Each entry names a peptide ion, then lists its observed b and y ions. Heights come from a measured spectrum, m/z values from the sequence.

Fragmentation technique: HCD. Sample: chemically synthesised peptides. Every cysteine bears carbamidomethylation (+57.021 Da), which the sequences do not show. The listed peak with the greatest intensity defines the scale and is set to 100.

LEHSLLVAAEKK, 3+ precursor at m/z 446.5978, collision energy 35
Mz 147.113 y 29.7 ion y1
Mz 238.147 y 4.4 ion y4(2+)
Mz 243.134 y 5.6 ion b2
Mz 273.666 y 12.6 ion y5(2+)
Mz 275.208 y 38.3 ion y2
Mz 290.658 y 2.1 ion b5(2+)
Mz 323.200 y 8.0 ion y6(2+)
Mz 347.200 y 2.6 ion b6(2+)
Mz 380.193 y 13.9 ion b3
Mz 404.250 y 13.9 ion y3
Mz 467.225 y 29.6 ion b4
Mz 475.287 y 42.0 ion y4
Mz 546.325 y 100.0 ion y5
Mz 548.330 y 12.1 ion y10(2+)
Mz 580.309 y 51.1 ion b5
Mz 645.393 y 34.3 ion y6
Mz 693.393 y 50.5 ion b6
Mz 758.477 y 3.8 ion y7
Mz 792.461 y 5.6 ion b7
Mz 958.593 y 3.9 ion y9

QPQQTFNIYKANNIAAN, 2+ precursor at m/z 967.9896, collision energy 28
Mz 133.061 y 76.0 ion y1
Mz 204.098 y 43.7 ion y2
Mz 275.135 y 39.2 ion y3
Mz 354.177 y 71.2 ion b3
Mz 388.219 y 24.0 ion y4
Mz 482.236 y 28.3 ion b4
Mz 616.305 y 21.2 ion y6
Mz 687.342 y 46.2 ion y7
Mz 815.437 y 62.5 ion y8
Mz 901.963 y 45.0 ion b16(2+)
Mz 903.960 y 23.1 ion y16(2+)
Mz 978.500 y 100.0 ion y9
Mz 1120.542 y 28.8 ion b9
Mz 1205.627 y 38.1 ion y11
Mz 1352.696 y 35.9 ion y12
Mz 1453.743 y 24.0 ion y13

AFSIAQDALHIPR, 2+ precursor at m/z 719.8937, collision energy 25
Mz 175.119 y 5.7 ion y1
Mz 219.113 y 15.3 ion b2
Mz 272.172 y 100.0 ion y2
Mz 306.145 y 29.9 ion b3
Mz 385.256 y 35.5 ion y3
Mz 411.235 y 0.5 ion y7(2+)
Mz 419.229 y 9.5 ion b4
Mz 475.264 y 3.7 ion y8(2+)
Mz 490.266 y 7.4 ion b5
Mz 510.783 y 21.3 ion y9(2+)
Mz 522.315 y 31.2 ion y4
Mz 567.325 y 23.1 ion y10(2+)
Mz 610.841 y 66.0 ion y11(2+)
Mz 618.325 y 2.7 ion b6
Mz 635.399 y 14.5 ion y5
Mz 684.375 y 9.3 ion y12(2+)
Mz 706.436 y 24.3 ion y6
Mz 733.352 y 6.2 ion b7
Mz 804.389 y 3.9 ion b8
Mz 821.463 y 28.1 ion y7
Mz 917.473 y 4.0 ion b9
Mz 949.521 y 42.2 ion y8
Mz 1020.559 y 57.3 ion y9
Mz 1054.532 y 24.1 ion b10
Mz 1133.643 y 8.0 ion y10
Mz 1167.616 y 40.1 ion b11
Mz 1220.675 y 13.3 ion y11
Mz 1264.668 y 0.7 ion b12

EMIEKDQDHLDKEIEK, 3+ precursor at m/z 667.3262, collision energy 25
Mz 147.113 y 42.1 ion y1
Mz 261.090 y 46.0 ion b2
Mz 276.155 y 42.9 ion y2
Mz 506.277 y 71.4 ion y8(2+)
Mz 563.745 y 20.3 ion b9(2+)
Mz 620.287 y 18.1 ion b10(2+)
Mz 627.820 y 28.6 ion y10(2+)
Mz 685.333 y 22.5 ion y11(2+)
Mz 749.381 y 39.2 ion y12(2+)
Mz 761.404 y 14.7 ion y6
Mz 806.370 y 8.5 ion b13(2+)
Mz 813.902 y 81.2 ion y13(2+)
Mz 862.912 y 12.2 ion b14(2+)
Mz 870.444 y 100.0 ion y14(2+)
Mz 874.488 y 12.5 ion y7
Mz 927.433 y 38.4 ion b15(2+)
Mz 935.964 y 9.1 ion y15(2+)
Mz 989.424 y 13.5 ion b8

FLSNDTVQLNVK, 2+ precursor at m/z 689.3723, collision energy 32
Mz 147.113 y 12.4 ion y1
Mz 246.181 y 10.2 ion y2
Mz 261.160 y 53.5 ion b2
Mz 348.192 y 10.7 ion b3
Mz 350.721 y 0.4 ion y6(2+)
Mz 360.224 y 29.5 ion y3
Mz 458.759 y 0.3 ion y8(2+)
Mz 462.235 y 0.8 ion b4
Mz 473.308 y 34.0 ion y4
Mz 515.780 y 0.9 ion y9(2+)
Mz 577.262 y 4.3 ion b5
Mz 601.367 y 38.0 ion y5
Mz 615.838 y 1.7 ion y11(2+)
Mz 700.435 y 24.8 ion y6
Mz 777.378 y 0.9 ion b7
Mz 801.483 y 29.4 ion y7
Mz 905.436 y 1.0 ion b8
Mz 916.510 y 23.4 ion y8
Mz 1018.520 y 0.3 ion b9
Mz 1030.553 y 21.7 ion y9
Mz 1117.585 y 100.0 ion y10
Mz 1132.563 y 1.7 ion b10
Mz 1230.669 y 5.0 ion y11
Mz 1231.632 y 1.3 ion b11

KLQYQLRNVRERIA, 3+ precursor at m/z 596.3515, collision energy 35
Mz 242.186 y 18.9 ion b2
Mz 359.240 y 18.4 ion y3
Mz 370.245 y 8.1 ion b3
Mz 372.230 y 7.1 ion y6(2+)
Mz 429.251 y 8.5 ion y7(2+)
Mz 488.283 y 12.4 ion y4
Mz 563.844 y 5.9 ion y9(2+)
Mz 627.873 y 6.8 ion y10(2+)
Mz 709.405 y 32.9 ion y11(2+)
Mz 773.434 y 100.0 ion y12(2+)
Mz 774.451 y 21.3 ion b6
Mz 829.976 y 83.5 ion y13(2+)

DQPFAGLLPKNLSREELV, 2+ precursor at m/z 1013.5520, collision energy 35
Mz 118.086 y 0.4 ion y1
Mz 231.170 y 1.1 ion y2
Mz 244.093 y 39.9 ion b2
Mz 341.146 y 9.8 ion b3
Mz 488.214 y 6.8 ion b4
Mz 534.298 y 1.9 ion b10(2+)
Mz 544.309 y 1.1 ion y9(2+)
Mz 559.251 y 4.5 ion b5
Mz 592.835 y 7.3 ion y10(2+)
Mz 616.273 y 7.3 ion b6
Mz 645.357 y 2.8 ion y5
Mz 649.377 y 2.3 ion y11(2+)
Mz 705.919 y 0.6 ion y12(2+)
Mz 729.357 y 9.2 ion b7
Mz 732.389 y 6.8 ion y6
Mz 734.430 y 3.3 ion y13(2+)
Mz 769.428 y 0.6 ion b14(2+)
Mz 769.949 y 6.6 ion y14(2+)
Mz 842.441 y 5.4 ion b8
Mz 843.483 y 3.5 ion y15(2+)
Mz 845.473 y 5.7 ion y7
Mz 892.009 y 33.5 ion y16(2+)
Mz 898.471 y 2.7 ion b16(2+)
Mz 955.013 y 1.5 ion b17(2+)
Mz 956.039 y 1.2 ion y17(2+)
Mz 959.516 y 8.5 ion y8
Mz 1067.588 y 4.9 ion b10
Mz 1087.611 y 4.1 ion y9
Mz 1184.663 y 100.0 ion y10
Mz 1297.747 y 21.3 ion y11
Mz 1410.832 y 2.7 ion y12
Mz 1467.853 y 7.1 ion y13
Mz 1538.890 y 1.6 ion y14

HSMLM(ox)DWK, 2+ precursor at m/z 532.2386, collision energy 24
Mz 147.113 y 12.8 ion y1
Mz 225.098 y 23.2 ion b2
Mz 333.192 y 100.0 ion y2
Mz 356.139 y 4.0 ion b3
Mz 448.219 y 2.4 ion y3
Mz 469.223 y 2.2 ion b4
Mz 595.254 y 2.4 ion y4
Mz 616.258 y 3.6 ion b5
Mz 708.339 y 5.7 ion y5
Mz 731.285 y 86.4 ion b6
Mz 839.379 y 21.5 ion y6
Mz 917.364 y 11.9 ion b7
Mz 926.411 y 41.7 ion y7

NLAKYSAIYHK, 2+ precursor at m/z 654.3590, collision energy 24
Mz 147.113 y 35.4 ion y1
Mz 228.134 y 83.2 ion b2
Mz 284.172 y 34.2 ion y2
Mz 299.171 y 34.9 ion b3
Mz 581.306 y 74.0 ion b10(2+)
Mz 718.388 y 23.4 ion y6
Mz 881.452 y 81.0 ion y7
Mz 1009.547 y 29.8 ion y8
Mz 1080.584 y 100.0 ion y9